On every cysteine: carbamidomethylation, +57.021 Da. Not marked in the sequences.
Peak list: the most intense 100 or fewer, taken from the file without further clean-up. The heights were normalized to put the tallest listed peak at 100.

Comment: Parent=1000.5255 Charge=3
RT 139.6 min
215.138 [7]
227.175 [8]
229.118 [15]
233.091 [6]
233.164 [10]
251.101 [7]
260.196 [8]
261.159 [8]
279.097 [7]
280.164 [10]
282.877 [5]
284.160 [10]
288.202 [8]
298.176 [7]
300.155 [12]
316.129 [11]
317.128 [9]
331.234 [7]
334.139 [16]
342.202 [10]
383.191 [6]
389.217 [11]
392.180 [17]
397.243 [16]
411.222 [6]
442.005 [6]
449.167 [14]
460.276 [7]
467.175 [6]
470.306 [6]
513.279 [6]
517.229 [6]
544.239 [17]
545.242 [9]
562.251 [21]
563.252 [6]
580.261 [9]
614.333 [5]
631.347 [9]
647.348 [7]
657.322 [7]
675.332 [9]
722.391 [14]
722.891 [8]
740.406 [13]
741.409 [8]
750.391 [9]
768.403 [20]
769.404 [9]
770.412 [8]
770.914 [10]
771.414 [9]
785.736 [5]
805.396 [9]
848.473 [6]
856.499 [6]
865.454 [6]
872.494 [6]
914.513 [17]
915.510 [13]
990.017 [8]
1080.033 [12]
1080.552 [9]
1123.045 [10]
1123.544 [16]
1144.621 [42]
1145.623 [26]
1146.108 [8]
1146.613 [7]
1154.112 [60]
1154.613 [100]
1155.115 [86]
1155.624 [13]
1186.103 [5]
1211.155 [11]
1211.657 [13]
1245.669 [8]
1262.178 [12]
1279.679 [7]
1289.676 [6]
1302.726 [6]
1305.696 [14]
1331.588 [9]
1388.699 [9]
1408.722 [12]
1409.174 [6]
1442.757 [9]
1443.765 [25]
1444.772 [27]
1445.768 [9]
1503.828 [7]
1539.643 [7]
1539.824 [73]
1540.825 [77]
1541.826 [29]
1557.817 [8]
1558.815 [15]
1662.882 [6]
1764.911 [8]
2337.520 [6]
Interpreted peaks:
| m/z | ion |
|---|---|
| 229.118 | b(2) |
| 260.196 | y(2) |
| 280.164 | int. PTV-H2O |
| 298.176 | int. PTV |
| 331.234 | y(3) |
| 392.180 | b(3) |
| 397.243 | int. PTVV |
| 460.276 | y(4) |
| 467.175 | int. DYST |
| 562.251 | b(5)-H2O |
| 563.252 | b(5)-H2O isotope |
| 580.261 | b(5) |
| 631.347 | int. PTVVFS |
| 675.332 | b(6)-H2O |
| 805.396 | y(7) |
| 1154.112 | y(22)++ |
| 1154.613 | y(22)++ isotope |
| 1155.115 | y(22)++ 2nd isotope |
| 1155.624 | y(22)++ 3rd isotope |
| 1539.824 | y(15) |
| 1540.825 | y(15) isotope |
| 1541.826 | y(15) 2nd isotope |
Proposed peptides:
1. LDYSTIPTVVFSHPPIGTVGLTEDEAIK [90%]
Molecular formula: C137H215N31O44
Precursor mass error: +0.3 ppm
Explained intensity: 43%
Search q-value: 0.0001
Residues the ladder does not order: L1-D2, S4-T5, P7-H13, P14-L21, T22-D24, I27-K28

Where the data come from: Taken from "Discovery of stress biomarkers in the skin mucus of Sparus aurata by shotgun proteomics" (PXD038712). Taxon: Sparus aurata. The sample: material: skin mucus; treatment: hypoxia. The proteins had been digested by trypsin. Instrument | Q Exactive.